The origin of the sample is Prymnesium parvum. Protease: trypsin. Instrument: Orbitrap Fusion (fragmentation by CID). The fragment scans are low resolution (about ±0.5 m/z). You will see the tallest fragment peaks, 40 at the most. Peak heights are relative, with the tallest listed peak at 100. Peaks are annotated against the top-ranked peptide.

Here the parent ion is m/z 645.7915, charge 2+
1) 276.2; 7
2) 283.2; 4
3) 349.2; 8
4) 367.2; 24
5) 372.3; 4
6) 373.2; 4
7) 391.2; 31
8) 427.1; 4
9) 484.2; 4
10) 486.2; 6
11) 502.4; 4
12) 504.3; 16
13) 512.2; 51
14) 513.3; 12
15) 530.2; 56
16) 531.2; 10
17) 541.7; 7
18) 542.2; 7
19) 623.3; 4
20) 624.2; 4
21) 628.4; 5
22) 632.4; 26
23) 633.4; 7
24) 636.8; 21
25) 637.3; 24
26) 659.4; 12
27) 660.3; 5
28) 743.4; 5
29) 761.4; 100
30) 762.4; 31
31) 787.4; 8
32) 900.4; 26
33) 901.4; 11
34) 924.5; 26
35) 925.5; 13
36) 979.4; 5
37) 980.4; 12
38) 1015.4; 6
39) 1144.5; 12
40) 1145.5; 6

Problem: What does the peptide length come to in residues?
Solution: It contains 11 residues.

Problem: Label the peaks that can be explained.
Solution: 276.2 is y2 +EK | 391.2 is y3 +D | 504.3 is y4 +L | 632.4 is y5 +Q | 761.4 is y6 +E | 924.5 is y7 +Y | 541.7 is y9 2+ +GT | 367.2 is b4 | 530.2 is b5 +Y | 659.4 is b6 +E | 787.4 is b7 +Q | 900.4 is b8 +L | 1015.4 is b9 +D | 1144.5 is b10 +E | 486.2 is y4-H2O | 743.4 is y6-H2O | 372.3 is y6-H2O 2+ | 349.2 is b4-H2O | 512.2 is b5-H2O | 636.8 is precursor-H2O 2+ | 531.2 is b5 iso1 | 633.4 is y5 iso1 | 660.3 is b6 iso1 | 762.4 is y6 iso1 | 901.4 is b8 iso1 | 925.5 is y7 iso1 | 1145.5 is b10 iso1

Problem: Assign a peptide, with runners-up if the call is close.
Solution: [-17.0265]-QPGTYEQLDEK (prob. 99%)

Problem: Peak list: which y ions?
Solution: y2, y3, y4, y5, y6, y7 and y9.